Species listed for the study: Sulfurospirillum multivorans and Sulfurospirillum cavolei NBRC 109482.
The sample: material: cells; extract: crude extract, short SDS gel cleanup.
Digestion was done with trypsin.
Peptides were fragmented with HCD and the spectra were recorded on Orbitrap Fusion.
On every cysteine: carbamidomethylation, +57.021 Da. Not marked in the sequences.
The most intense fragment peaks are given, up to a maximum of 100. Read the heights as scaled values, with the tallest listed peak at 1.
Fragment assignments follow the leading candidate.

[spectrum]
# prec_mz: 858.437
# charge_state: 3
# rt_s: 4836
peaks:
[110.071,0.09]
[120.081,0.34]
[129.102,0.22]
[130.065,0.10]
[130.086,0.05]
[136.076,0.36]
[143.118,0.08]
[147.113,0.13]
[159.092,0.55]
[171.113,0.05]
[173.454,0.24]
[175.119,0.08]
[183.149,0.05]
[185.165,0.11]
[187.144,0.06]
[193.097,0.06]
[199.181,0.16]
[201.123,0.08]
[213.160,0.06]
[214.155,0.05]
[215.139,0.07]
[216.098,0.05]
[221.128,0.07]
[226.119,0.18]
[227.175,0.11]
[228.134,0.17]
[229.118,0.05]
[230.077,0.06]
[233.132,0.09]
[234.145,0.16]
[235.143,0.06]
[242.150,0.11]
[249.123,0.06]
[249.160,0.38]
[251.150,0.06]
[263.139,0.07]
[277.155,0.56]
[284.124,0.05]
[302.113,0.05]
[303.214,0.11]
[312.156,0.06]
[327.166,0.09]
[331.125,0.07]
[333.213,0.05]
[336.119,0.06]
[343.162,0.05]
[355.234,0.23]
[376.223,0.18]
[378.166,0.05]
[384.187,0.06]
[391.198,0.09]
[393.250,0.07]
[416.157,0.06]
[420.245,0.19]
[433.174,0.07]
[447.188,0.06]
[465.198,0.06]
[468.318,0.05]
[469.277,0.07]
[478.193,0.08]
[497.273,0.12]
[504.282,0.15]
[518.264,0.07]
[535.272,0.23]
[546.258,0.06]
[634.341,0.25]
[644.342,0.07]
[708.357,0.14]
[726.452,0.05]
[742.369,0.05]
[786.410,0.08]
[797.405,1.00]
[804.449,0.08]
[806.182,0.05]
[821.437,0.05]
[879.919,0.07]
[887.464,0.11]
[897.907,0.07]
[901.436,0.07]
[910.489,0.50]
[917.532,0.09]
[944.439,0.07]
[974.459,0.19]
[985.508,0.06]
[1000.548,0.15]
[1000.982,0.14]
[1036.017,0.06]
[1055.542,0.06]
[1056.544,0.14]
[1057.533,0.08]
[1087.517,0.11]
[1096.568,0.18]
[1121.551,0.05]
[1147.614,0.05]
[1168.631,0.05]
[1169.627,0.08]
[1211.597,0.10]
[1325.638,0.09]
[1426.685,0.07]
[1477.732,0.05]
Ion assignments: 120.081: Imm-F, 129.102: y1-H2O, 130.086: y1-NH3, 136.076: Imm-Y, 143.118: GI-CO internal, 147.113: y1, 159.092: Imm-W, 171.113: GI internal, 216.098: TN internal, 221.128: FT-CO internal, 226.119: QP internal, 228.134: VQ internal, 230.077: ND internal, 234.145: y2, 235.143: YV-CO internal, 249.123: FT internal, 249.160: a2, 263.139: YV internal, 277.155: b2, 302.113: DW internal, 327.166: PQT internal, 331.125: TND internal, 333.213: y3, 376.223: b3, 378.166: YVD internal, 384.187: PQTG internal, 391.198: YVQ internal, 416.157: NDW internal, 420.245: y4, 465.198: YVDS internal, 478.193: FTND internal, 497.273: PQTGI internal, 504.282: b4, 535.272: y5, 634.341: y6, 644.342: PQTGIF internal, 797.405: y7, 887.464: b8, 910.489: y8, 1000.548: b9, 1096.568: y9, 1147.614: b10, 1211.597: y10, 1325.638: y11, 1426.685: y12, 1477.732: b13
Candidate: IYVQPQTGIFTNDWIYVDSVSK 99%
Calculated mass: 2572.2850 Da | Cleavages seen: 17 of 21 | Order not shown by the fragments: I1-Y2, P5-G8